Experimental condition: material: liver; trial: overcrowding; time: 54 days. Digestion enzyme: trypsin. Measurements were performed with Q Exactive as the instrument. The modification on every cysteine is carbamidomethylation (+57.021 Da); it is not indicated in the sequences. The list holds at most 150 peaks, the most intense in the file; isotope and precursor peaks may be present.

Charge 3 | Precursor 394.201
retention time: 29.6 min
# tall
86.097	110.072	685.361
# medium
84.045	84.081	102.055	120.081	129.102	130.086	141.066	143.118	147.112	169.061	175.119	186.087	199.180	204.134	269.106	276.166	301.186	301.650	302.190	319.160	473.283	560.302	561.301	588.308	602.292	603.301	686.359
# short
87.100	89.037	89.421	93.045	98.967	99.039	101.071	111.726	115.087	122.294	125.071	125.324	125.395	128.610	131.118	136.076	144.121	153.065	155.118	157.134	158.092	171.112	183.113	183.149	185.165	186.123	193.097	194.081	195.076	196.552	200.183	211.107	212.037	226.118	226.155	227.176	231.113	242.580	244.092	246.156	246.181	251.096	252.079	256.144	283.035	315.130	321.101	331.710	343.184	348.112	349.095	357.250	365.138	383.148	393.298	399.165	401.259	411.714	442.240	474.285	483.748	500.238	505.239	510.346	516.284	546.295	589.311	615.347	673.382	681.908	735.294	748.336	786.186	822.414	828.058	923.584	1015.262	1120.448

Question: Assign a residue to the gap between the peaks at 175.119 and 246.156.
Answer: Between the peaks lies a gap of 71.037, matching alanine (A), for which the residue mass is 71.037.

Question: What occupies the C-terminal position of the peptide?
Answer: Arginine, i.e. R.

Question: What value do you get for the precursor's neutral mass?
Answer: Taking the proton mass 1.00728 off the m/z and then multiplying by 3 gives 1179.581 Da.

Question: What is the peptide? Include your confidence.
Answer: LNMHPDGGIAR
Assignment confidence: very strong

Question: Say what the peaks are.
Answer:
m/z 175.119: y1
m/z 246.156: y2
m/z 473.283: y5
m/z 588.308: y6
m/z 685.361: y7
m/z 343.184: y7^2+
m/z 822.414: y8
m/z 411.714: y8^2+
m/z 158.092: y1-17
m/z 211.107: b2-17
m/z 383.148: int(NMH)
m/z 86.097: imm L/I
m/z 110.072: imm H
m/z 87.100: imm L/I 13C
m/z 474.285: y5 13C
m/z 589.311: y6 13C
m/z 686.359: y7 13C

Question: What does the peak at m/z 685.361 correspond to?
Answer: The ion y7 gives the peak at m/z 685.361; it corresponds to the last 7 residues (PDGGIAR), charge 1+.

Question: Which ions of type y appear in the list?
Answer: y1, y2, y5, y6, y7 and y8.

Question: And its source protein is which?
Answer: Allantoate amidinohydrolase (S4W3N7), residues 183 to 193.